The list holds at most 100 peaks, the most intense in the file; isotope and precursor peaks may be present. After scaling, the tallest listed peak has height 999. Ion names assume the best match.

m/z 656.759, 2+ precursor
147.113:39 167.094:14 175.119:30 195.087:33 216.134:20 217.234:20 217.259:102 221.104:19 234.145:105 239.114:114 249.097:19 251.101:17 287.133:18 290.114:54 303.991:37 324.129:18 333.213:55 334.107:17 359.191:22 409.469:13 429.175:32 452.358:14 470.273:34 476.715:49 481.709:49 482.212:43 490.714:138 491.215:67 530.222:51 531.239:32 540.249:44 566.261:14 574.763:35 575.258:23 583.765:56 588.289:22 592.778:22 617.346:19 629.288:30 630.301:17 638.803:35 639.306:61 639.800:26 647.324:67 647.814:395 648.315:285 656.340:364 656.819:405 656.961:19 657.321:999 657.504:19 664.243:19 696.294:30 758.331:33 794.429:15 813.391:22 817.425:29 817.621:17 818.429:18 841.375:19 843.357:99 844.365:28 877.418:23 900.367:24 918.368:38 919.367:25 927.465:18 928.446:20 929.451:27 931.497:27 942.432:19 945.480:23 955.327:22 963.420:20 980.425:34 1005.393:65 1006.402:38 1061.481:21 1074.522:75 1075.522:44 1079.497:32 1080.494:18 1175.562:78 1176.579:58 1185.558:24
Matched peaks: 290.114: b3-H2O; 429.175: y4; 530.222: y5; 629.288: y6; 758.331: y7; 900.367: y8-H2O; 918.368: y8; 919.367: y8 isotope; 1005.393: y9; 1006.402: y9 isotope
Potential peptides:
- GSYSC[Carbamidomethyl]EVTHEGS: 90%
Mods: carbamidomethylation on C5
Intensity explained: 7%
Bonds covered: 6 of 11
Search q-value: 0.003
Observed mass: 1311.503 Da
Cleavage: one end was not made by the enzyme

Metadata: The sample material stems from Bos taurus. Sample conditions: material: testes parenchyma. Digestion was done with trypsin. Instrument used: Q Exactive. Fragmentation used: HCD.